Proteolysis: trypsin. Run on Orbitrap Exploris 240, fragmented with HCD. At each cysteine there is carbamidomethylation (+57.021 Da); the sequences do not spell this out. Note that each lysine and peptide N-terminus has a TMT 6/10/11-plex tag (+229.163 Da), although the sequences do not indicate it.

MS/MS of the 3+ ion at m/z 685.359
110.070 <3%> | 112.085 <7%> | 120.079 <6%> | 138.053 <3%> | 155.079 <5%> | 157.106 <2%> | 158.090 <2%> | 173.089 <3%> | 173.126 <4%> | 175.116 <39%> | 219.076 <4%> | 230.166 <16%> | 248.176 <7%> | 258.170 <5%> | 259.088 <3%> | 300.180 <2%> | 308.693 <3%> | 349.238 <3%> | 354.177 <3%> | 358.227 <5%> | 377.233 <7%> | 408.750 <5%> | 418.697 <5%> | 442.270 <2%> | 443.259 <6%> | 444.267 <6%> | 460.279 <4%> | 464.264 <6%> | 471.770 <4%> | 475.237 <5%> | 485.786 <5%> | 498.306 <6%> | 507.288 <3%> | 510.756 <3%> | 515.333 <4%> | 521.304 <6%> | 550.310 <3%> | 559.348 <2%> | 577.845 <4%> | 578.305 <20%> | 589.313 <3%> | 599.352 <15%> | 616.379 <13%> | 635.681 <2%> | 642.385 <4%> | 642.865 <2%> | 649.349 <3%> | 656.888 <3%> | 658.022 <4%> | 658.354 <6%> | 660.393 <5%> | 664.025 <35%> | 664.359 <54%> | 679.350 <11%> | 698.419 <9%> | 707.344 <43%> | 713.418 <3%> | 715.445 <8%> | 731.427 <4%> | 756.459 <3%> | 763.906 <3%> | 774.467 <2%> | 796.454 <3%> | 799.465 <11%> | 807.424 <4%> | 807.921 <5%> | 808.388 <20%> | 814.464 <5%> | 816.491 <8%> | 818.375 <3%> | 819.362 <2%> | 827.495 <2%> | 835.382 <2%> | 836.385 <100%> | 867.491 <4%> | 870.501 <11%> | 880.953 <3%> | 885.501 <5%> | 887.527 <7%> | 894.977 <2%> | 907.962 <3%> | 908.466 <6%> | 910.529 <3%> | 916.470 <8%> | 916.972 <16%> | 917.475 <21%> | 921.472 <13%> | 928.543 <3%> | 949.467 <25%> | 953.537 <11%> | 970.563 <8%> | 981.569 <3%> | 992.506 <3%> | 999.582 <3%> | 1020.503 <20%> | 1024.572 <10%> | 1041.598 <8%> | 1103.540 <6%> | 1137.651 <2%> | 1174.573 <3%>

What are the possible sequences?
FSNEEIAM[Oxidation]ATVTALRR
Certainty: 0.99

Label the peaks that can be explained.
- 112.085: imm(R-NH3)
- 120.079: imm(F)
- 155.079: int(AT-H2O)
- 157.106: y1-H2O+
- 158.090: y1-NH3+
- 173.089: int(AT)
- 175.116: y1+
- 219.076: int(AM[Oxidation])
- 230.166: tag ion
- 258.170: y4++
- 259.088: int(EE)
- 300.180: y5-NH3++
- 308.693: y5++
- 349.238: a1+
- 358.227: y6++
- 377.233: b1+
- 408.750: y7++
- 442.270: int(TALR)
- 444.267: y8++
- 464.264: b2+
- 498.306: y4-NH3+
- 515.333: y4+
- 550.310: a3+
- 578.305: b3+
- 599.352: y5-NH3+
- 616.379: y5+
- 664.025: precursor-CH4SO+++
- 664.359: precursor-CH4SO+++ isotope
- 679.350: precursor-H2O+++
- 698.419: y6-NH3+
- 707.344: b4+
- 715.445: y6+
- 799.465: y7-NH3+
- 808.388: a5+
- 816.491: y7+
- 818.375: b5-H2O+
- 819.362: b5-NH3+
- 836.385: b5+
- 870.501: y8-NH3+
- 887.527: y8+
- 921.472: a6+
- 949.467: b6+
- 970.563: y9-CH4SO+
- 992.506: a7+
- 1020.503: b7+
- 1041.598: y10-CH4SO+
- 1103.540: b8-CH4SO+
- 1174.573: b9-CH4SO+

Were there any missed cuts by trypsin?
1 in total, after R15.

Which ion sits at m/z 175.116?
Ion: y1+. m/z: 175.116. Corresponds to the last residue (R), charge 1+.

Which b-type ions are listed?
b1, b2, b3, b4, b5, b6 and b7.